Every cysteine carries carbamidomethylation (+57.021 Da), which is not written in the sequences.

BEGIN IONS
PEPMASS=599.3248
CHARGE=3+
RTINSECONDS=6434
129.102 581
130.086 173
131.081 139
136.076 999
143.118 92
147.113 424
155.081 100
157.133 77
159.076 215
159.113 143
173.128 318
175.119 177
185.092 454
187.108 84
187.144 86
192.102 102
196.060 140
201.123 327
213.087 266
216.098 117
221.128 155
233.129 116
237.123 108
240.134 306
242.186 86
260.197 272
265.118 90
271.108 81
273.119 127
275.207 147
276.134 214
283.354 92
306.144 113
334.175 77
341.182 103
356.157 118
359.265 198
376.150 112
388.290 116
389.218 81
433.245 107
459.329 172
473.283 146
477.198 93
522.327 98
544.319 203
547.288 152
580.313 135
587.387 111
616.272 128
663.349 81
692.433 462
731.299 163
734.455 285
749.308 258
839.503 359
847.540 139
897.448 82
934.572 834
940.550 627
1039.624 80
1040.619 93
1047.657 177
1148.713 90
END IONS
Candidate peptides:
1. DPYTGNTISLFQALKK (very strong)
Chemical formula: C82H130N20O25
Precursor error: +0.5 ppm
Matched intensity: 45%
Backbone bonds with an ion: 13 of 15
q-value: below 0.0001
Neutral mass: 1794.953 Da
Stretches of unproven order: D1-P2, G5-N6
Peaks accounted for: 129.102 is y1-H2O, 130.086 is y1-NH3, 136.076 is imm. Y, 147.113 is y1, 185.092 is a2, 213.087 is b2, 273.119 is internal TGN, 275.207 is y2, 376.150 is b3, 388.290 is y3, 389.218 is internal LFQ, 459.329 is y4, 477.198 is b4, 587.387 is y5, 731.299 is b7-H2O, 734.455 is y6, 749.308 is b7, 847.540 is y7, 934.572 is y8, 1047.657 is y9, 1148.713 is y10

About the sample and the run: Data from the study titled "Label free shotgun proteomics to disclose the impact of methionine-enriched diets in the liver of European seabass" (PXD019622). In terms of species, the sample is from Dicentrarchus labrax. Conditions of this sample: material: liver; time: 85 days of feeding. Digested with trypsin. Note that the instrument was Q Exactive.